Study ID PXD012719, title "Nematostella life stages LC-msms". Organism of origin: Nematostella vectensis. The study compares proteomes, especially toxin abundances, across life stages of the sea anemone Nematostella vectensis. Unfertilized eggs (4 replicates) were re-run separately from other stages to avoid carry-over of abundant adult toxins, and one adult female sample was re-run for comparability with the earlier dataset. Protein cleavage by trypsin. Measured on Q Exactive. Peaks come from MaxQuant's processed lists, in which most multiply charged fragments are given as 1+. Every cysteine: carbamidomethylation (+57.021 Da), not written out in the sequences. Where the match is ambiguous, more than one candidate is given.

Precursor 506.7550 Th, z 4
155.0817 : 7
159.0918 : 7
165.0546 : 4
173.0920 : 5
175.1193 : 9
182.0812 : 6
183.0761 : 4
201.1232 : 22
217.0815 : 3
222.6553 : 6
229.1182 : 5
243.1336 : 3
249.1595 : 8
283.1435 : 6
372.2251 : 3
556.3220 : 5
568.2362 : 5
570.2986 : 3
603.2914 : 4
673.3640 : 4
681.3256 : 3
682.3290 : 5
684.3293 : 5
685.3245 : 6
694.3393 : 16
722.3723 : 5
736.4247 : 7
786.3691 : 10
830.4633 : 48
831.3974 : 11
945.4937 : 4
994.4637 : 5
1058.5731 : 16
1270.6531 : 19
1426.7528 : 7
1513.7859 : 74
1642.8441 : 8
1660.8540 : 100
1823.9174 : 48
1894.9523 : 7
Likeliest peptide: EAYFSRPDIDAWELRR
How sure: 0.99
Molecular formula: C91H134N26O27 | Backbone bonds with an ion: 11 of 15 | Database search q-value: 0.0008 | Protein match: Cytochrome c oxidase subunit 5A, mitochondrial (NEMVEDRAFT_v1g175253, A7SX99) | Residues: 18-33 | Neutral mass: 2022.991 Da
Assignments: {"imm(W)": 159.0918, "a2": 173.0920, "y1": 175.1193, "b2-H2O": 183.0761, "int DI-CO": 201.1232, "y3++": 222.6553, "int DI": 229.1182, "int EL": 243.1336, "y4-NH3": 556.3220, "y6": 830.4633, "y7": 945.4937, "y8": 1058.5731, "y10": 1270.6531, "y11": 1426.7528, "y12": 1513.7859, "y13-H2O": 1642.8441, "y13": 1660.8540, "y14": 1823.9174, "y15": 1894.9523}